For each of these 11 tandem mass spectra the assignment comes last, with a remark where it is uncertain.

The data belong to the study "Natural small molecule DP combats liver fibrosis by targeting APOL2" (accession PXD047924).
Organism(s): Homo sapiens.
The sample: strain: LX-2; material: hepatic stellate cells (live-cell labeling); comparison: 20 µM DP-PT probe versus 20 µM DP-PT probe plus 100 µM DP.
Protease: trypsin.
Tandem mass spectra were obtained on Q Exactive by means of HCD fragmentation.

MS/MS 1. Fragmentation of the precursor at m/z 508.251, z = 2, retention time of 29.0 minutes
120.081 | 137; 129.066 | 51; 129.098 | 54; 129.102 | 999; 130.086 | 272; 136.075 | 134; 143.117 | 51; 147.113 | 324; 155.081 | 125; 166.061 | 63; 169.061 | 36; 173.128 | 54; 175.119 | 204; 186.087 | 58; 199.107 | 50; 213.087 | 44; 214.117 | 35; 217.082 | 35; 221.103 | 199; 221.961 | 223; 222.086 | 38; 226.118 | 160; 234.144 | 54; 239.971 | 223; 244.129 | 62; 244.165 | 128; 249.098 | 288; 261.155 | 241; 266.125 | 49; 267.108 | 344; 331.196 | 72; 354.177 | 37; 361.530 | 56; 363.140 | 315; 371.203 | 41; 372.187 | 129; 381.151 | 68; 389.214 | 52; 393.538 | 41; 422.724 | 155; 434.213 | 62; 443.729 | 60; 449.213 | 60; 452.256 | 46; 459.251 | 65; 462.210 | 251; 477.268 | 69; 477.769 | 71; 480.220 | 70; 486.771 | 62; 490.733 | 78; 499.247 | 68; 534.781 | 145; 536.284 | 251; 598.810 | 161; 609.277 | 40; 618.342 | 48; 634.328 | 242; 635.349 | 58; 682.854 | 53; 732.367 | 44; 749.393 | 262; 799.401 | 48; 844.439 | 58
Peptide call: EHNVFQNK 99%
Modified residues: none; Intensity explained: 55%; Order taken from the database: none
Peak labels:
y1-H2O 129.102
b2 267.108
y1 147.113
b3-H2O 363.140
b2-H2O 249.098
y1-NH3 130.086
y6 749.393
b4-H2O 462.210
y4 536.284
y2 261.155
imm F 120.081
y3-NH3 372.187
b4 480.220
b3 381.151
p-H2O(2+) 499.247
y2-NH3 244.129
y7(2+) 443.729
y5 635.349
y3 389.214
y6-NH3 732.367
y3-H2O 371.203
b5-H2O 609.277
int NV 214.117

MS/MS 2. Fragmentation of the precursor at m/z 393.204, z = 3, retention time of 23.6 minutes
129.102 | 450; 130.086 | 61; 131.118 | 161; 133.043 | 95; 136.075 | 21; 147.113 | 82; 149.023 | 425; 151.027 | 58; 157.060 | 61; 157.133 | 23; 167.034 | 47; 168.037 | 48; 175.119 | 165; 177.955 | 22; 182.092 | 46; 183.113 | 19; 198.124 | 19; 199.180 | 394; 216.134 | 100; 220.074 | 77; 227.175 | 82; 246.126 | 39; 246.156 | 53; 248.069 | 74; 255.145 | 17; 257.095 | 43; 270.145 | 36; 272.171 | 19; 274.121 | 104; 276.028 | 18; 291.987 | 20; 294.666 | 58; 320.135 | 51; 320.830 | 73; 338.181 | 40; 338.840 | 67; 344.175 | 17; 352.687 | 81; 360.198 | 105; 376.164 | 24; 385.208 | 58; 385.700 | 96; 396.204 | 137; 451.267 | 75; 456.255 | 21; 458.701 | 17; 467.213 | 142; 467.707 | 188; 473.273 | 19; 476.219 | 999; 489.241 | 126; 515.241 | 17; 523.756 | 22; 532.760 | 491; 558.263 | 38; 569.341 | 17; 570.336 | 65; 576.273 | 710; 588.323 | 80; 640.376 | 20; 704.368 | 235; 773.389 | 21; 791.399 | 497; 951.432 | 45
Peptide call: ILC[+57.0215]SKSENAR 99%
Modified residues: carbamidomethylation on C3; Intensity explained: 67%; Order taken from the database: none
Peak labels:
y8(2+) 476.219
y5 576.273
y7 791.399
y9(2+) 532.760
a2 199.180
y6 704.368
y8-NH3(2+) 467.707
y1 175.119
y8-H2O(2+) 467.213
y7(2+) 396.204
y4 489.241
y3 360.198
int LC[+57.0215] 274.121
int SK 216.134
imm C(cam) 133.043
b2 227.175
y6(2+) 352.687
int C[+57.0215]S-CO 220.074
int C[+57.0215]S 248.069
y2 246.156
y8 951.432
int LC[+57.0215]-CO 246.126
y5-H2O 558.263
int C[+57.0215]SK 376.164
y9-H2O(2+) 523.756
y7-H2O 773.389
int SK-H2O 198.124
y6-NH3(2+) 344.175

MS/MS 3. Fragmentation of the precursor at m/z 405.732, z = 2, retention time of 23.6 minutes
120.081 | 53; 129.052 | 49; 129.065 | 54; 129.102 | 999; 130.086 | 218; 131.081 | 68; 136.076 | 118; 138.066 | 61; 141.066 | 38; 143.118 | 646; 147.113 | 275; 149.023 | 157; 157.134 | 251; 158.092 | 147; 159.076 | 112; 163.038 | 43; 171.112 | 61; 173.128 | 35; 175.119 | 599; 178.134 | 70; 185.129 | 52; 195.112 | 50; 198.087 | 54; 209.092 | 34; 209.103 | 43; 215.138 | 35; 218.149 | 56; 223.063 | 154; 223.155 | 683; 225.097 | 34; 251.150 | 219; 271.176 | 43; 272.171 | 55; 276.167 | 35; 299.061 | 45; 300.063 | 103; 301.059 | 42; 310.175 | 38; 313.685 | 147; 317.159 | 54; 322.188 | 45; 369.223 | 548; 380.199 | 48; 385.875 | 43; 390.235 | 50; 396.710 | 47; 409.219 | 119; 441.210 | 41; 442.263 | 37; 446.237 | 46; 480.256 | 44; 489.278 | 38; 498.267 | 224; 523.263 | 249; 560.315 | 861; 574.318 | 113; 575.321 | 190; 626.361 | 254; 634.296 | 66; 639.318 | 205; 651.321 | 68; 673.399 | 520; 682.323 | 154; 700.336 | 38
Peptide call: HIANSIR 95%
Modified residues: none; Intensity explained: 34%; Order taken from the database: N4-S5
Peak labels:
y5 560.315
a2 223.155
y1 175.119
y6 673.399
b5 523.263
b2 251.150
y1-NH3 158.092
b3 322.188
y2-NH3 271.176
y4 489.278

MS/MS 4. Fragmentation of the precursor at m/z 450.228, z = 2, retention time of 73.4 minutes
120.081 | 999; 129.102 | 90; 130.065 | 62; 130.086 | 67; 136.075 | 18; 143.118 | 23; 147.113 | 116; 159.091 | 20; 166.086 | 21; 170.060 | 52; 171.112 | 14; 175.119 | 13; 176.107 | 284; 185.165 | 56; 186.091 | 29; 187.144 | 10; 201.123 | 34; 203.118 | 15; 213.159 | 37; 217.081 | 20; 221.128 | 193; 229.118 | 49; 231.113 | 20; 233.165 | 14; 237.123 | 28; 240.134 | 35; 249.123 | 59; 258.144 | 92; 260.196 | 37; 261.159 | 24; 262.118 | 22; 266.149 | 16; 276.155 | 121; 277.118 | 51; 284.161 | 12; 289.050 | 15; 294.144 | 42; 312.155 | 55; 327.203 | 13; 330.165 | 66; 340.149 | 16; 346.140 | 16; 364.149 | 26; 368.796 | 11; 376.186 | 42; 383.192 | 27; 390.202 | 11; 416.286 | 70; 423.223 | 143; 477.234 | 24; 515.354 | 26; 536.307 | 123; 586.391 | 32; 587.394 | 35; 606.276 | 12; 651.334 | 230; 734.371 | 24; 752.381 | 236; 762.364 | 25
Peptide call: FTDLFEK 99%
Modified residues: none; Intensity explained: 72%; Order taken from the database: none
Peak labels:
imm F 120.081
y6 752.381
y5 651.334
a2 221.128
y3 423.223
y4 536.307
y2 276.155
y1 147.113
y2-H2O 258.144
y1-H2O 129.102
y1-NH3 130.086
int TDL 330.165
b2 249.123
int TDL-H2O 312.155
int FE 277.118
int DL 229.118
int DLF 376.186
int DL-CO 201.123
b3 364.149
y6-H2O 734.371
int LF 261.159
b4 477.234
int TD 217.081
b2-H2O 231.113
b3-H2O 346.140
int LF-CO 233.165
int LFE 390.202

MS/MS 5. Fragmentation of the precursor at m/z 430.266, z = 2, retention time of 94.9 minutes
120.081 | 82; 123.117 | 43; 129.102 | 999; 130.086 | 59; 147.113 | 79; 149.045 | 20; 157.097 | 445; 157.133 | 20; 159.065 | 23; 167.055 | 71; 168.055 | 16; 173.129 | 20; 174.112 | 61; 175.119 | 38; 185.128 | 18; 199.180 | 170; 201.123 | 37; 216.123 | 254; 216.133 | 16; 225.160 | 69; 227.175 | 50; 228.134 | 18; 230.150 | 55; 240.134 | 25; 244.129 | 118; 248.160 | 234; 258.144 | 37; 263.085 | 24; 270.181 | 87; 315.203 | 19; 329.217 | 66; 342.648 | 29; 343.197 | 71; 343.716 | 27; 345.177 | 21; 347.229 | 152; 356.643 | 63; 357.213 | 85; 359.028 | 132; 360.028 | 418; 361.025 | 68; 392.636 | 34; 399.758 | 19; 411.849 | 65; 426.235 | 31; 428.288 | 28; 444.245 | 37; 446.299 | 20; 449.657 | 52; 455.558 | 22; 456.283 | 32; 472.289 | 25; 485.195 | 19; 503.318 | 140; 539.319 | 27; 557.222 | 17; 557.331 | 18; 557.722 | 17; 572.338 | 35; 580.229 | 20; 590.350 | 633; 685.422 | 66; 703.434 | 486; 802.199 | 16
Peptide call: KEVKIDK 20% or KDLKDLK 5%
Peak labels for the first candidate:
y1-H2O 129.102
y4 503.318
y2-H2O 244.129
b3 357.213
y1 147.113
a3 329.217
y1-NH3 130.086
a2 230.150
b2 258.144
b2-H2O 240.134

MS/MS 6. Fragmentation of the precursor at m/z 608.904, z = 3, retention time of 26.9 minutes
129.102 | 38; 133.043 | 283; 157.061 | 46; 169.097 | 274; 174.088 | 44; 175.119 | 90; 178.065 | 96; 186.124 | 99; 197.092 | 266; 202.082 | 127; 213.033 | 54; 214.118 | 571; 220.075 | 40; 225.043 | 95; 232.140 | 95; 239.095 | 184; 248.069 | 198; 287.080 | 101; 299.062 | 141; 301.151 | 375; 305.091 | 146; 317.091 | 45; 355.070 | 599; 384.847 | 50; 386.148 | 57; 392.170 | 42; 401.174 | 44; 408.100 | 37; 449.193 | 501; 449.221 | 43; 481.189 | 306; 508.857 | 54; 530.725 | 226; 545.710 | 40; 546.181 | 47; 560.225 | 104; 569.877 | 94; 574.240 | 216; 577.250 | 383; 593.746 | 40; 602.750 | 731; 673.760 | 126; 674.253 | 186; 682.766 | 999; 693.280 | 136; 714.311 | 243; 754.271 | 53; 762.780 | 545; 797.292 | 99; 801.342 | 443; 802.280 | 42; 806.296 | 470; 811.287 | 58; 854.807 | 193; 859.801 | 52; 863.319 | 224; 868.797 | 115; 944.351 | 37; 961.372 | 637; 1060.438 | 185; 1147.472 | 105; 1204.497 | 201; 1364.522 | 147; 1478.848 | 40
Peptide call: VNSC[+57.0215]C[+57.0215]GSVC[+57.0215]SHQGC[+57.0215]GR 99%
Modified residues: carbamidomethylation on C4, carbamidomethylation on C5, carbamidomethylation on C9 and carbamidomethylation on C14; Intensity explained: 81%; Order taken from the database: none
Peak labels:
y12(2+) 682.766
y11(2+) 602.750
y8 961.372
b2 214.118
y13(2+) 762.780
y4 449.193
y14(2+) 806.296
y7 801.342
y5 577.250
b3 301.151
y8(2+) 481.189
imm C(cam) 133.043
b2-NH3 197.092
y6 714.311
y9(2+) 530.725
y15(2+) 863.319
y10(2+) 574.240
y11 1204.497
int SC[+57.0215] 248.069
y15-NH3(2+) 854.807
y12-NH3(2+) 674.253
y9 1060.438
y12 1364.522
int C[+57.0215]GS 305.091
int NS 202.082
y12-H2O(2+) 673.760
y10 1147.472
y5-NH3 560.225
int C[+57.0215]GS-H2O 287.080
a2 186.124
b14(2+) 797.292
y2 232.140
y1 175.119
y13(3+) 508.857
y13-NH3(2+) 754.271
int NS-CO 174.088
y7(2+) 401.174
y3 392.170
int SC[+57.0215]-CO 220.075
y11-H2O(2+) 593.746
int SC[+57.0215]C[+57.0215] 408.100
y8-NH3 944.351

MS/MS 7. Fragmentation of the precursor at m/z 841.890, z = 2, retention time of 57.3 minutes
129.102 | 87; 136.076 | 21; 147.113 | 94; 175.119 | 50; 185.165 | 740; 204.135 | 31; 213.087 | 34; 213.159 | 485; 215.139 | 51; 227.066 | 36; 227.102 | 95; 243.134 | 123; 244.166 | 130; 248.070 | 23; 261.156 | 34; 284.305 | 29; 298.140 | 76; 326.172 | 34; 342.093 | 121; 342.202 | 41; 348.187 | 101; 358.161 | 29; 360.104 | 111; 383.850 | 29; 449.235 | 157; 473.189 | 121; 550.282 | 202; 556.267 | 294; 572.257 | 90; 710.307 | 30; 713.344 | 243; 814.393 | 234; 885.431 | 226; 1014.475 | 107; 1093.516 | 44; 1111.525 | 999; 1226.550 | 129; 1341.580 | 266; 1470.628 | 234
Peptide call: VLEDDPEATYTTSGGK 99%
Modified residues: none; Intensity explained: 94%; Order taken from the database: V1-L2
Peak labels:
y11 1111.525
a2 185.165
b2 213.159
y11(2+) 556.267
y13 1341.580
y7 713.344
y8 814.393
y14 1470.628
y9 885.431
y6 550.282
y5 449.235
y12 1226.550
int LE 243.134
int LEDD 473.189
int EDD-H2O 342.093
int EDD 360.104
y10 1014.475
y4 348.187
int PE 227.102
y1 147.113
b5 572.257
y1-H2O 129.102
int PEA 298.140
int LE-CO 215.139
y11-H2O 1093.516
b3 342.202
y3 261.156
int DP 213.087
y2 204.135
int LED 358.161
imm Y 136.076

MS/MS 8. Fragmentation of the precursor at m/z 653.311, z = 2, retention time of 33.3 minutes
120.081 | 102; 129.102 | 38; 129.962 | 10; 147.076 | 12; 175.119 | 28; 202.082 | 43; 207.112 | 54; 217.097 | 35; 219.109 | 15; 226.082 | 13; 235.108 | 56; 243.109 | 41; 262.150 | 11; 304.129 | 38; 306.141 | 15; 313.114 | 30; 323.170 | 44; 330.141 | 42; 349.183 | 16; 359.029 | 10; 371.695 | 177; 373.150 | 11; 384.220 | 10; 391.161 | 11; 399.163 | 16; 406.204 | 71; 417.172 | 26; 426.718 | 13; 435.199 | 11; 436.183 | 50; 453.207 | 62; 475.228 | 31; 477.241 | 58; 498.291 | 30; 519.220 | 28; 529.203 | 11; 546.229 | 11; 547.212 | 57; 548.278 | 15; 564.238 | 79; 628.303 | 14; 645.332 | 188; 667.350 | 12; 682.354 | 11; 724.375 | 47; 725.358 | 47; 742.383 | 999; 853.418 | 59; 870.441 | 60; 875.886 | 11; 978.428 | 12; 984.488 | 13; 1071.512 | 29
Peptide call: FSSNQPPAAGSSR 99%
Modified residues: none; Intensity explained: 86%; Order taken from the database: F1-S2
Peak labels:
y8 742.383
y7 645.332
y8(2+) 371.695
imm F 120.081
b5 564.238
y4 406.204
y9 870.441
y9-NH3 853.418
y5 477.241
b5-NH3 547.212
b2 235.108
a2 207.112
b4 436.183
y8-NH3 725.358
y8-H2O 724.375
y7(2+) 323.170
int SN 202.082
int SNQ 330.141
int NQ 243.109
b3-H2O 304.129
b2-H2O 217.097
y11 1071.512
y1 175.119
int SSNQ 417.172
y3 349.183
y6 548.278
y7-NH3 628.303
y9-H2O(2+) 426.718
y10 984.488
b5-H2O 546.229
y2 262.150

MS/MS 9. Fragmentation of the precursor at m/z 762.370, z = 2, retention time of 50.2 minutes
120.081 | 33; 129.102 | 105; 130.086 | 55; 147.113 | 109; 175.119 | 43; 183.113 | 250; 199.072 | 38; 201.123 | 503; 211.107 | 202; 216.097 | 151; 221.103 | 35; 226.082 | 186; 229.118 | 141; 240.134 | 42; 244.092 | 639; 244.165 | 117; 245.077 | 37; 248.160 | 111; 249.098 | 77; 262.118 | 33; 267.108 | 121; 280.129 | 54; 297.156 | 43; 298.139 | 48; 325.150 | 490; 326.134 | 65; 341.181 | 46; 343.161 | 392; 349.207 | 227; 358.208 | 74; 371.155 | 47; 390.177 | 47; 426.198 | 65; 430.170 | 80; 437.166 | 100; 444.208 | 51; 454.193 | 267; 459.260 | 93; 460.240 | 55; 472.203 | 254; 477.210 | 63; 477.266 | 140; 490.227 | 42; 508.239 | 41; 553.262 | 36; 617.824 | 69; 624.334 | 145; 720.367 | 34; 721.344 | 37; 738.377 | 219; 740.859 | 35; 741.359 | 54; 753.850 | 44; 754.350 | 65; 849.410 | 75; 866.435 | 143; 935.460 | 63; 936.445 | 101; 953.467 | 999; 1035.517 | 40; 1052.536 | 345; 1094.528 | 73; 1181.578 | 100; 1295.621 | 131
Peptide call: EVNEVSQNFQTTK 99%
Modified residues: none; Intensity explained: 81%; Order taken from the database: E1-V2
Peak labels:
y8 953.467
int NE 244.092
a2 201.123
b3-H2O 325.150
b3 343.161
y9 1052.536
b4-H2O 454.193
b4 472.203
y3 349.207
y6 738.377
b2-H2O 211.107
int NE-H2O 226.082
int SQ 216.097
y5 624.334
y7 866.435
b2 229.118
y4 477.266
y11 1295.621
y2 248.160
y1 147.113
y1-H2O 129.102
y8-NH3 936.445
y10 1181.578
y4-H2O 459.260
y7-NH3 849.410
b3-NH3 326.134
p-NH3(2+)+i 754.350
y8-H2O 935.460
int SQNF 477.210
y4-NH3 460.240
y1-NH3 130.086
a4 444.208
int QNF 390.177
p-NH3(2+) 753.850
y9-NH3 1035.517
y6-NH3 721.344
b5-H2O 553.262
y6-H2O 720.367
int NF 262.118
imm F 120.081

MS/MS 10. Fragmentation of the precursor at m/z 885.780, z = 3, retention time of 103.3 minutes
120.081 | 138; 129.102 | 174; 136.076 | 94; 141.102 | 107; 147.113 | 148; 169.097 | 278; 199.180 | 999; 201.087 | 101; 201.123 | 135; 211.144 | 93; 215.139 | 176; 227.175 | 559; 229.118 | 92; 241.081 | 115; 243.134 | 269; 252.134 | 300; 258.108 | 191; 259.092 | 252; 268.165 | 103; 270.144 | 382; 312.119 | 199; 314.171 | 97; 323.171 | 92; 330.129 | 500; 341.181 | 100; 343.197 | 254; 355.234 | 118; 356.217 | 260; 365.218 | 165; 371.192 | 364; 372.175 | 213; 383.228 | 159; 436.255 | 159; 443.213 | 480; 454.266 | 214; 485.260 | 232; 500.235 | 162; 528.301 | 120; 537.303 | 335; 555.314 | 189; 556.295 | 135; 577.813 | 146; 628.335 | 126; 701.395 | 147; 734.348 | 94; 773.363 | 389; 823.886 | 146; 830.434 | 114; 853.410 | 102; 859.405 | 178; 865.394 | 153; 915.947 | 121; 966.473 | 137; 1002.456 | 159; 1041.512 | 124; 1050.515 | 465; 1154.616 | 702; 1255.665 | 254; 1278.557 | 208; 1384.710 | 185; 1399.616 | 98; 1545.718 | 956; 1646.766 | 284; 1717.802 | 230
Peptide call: IIEEAPATIATPAVFEHMEQC[+57.0215]AVK 99%
Modified residues: carbamidomethylation on C21; Intensity explained: 73%; Order taken from the database: P6-A7, P12-V14, F15-E16, E19-V23
Peak labels:
a2 199.180
y13 1545.718
b2 227.175
int EEA 330.129
int IEEA 443.213
y19(2+) 1050.515
y13(2+) 773.363
int PAT 270.144
int PAT-H2O 252.134
y14 1646.766
int AP 169.097
int IE 243.134
b3 356.217
int EE 259.092
b4 485.260
y15 1717.802
int PATIA 454.266
int IEE 372.175
y10 1278.557
int EEA-H2O 312.119
int EQ 258.108
int PATIAT 555.314
y15(2+) 859.405
int TI 215.139
y1-H2O 129.102
int PATI 383.228
y8 1002.456
y7 865.394
y1 147.113
y14(2+) 823.886
imm F 120.081
y17(2+) 966.473
b5 556.295
y19-H2O(2+) 1041.512
y16(2+) 915.947
a5 528.301
int EE-H2O 241.081
int AP-CO 141.102
int PAV 268.165
int EA 201.087
int APAT 341.181
y6 734.348

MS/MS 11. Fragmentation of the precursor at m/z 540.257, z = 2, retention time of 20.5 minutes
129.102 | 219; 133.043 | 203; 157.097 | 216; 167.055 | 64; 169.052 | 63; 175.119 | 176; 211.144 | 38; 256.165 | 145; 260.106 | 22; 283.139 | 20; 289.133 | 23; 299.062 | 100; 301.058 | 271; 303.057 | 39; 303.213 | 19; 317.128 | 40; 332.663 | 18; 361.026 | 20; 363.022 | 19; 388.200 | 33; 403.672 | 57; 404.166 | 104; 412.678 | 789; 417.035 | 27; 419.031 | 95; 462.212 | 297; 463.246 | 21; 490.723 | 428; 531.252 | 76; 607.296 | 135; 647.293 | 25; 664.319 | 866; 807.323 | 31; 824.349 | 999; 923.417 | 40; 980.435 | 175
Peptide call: VGVC[+57.0215]GGSC[+57.0215]KR 99%
Modified residues: carbamidomethylation on C4 and carbamidomethylation on C8; Intensity explained: 87%; Order taken from the database: G6-S7
Peak labels:
y7 824.349
y6 664.319
y7(2+) 412.678
y9(2+) 490.723
y8(2+) 462.212
a2 129.102
b2 157.097
imm C(cam) 133.043
y1 175.119
y9 980.435
b3 256.165
y5 607.296
y7-NH3(2+) 404.166
p-H2O(2+) 531.252
y7-H2O(2+) 403.672
int GVC[+57.0215] 317.128
y8 923.417
y7-NH3 807.323
y6-NH3 647.293
int C[+57.0215]K 289.133
int VC[+57.0215] 260.106
y3 463.246
y2 303.213
y6(2+) 332.663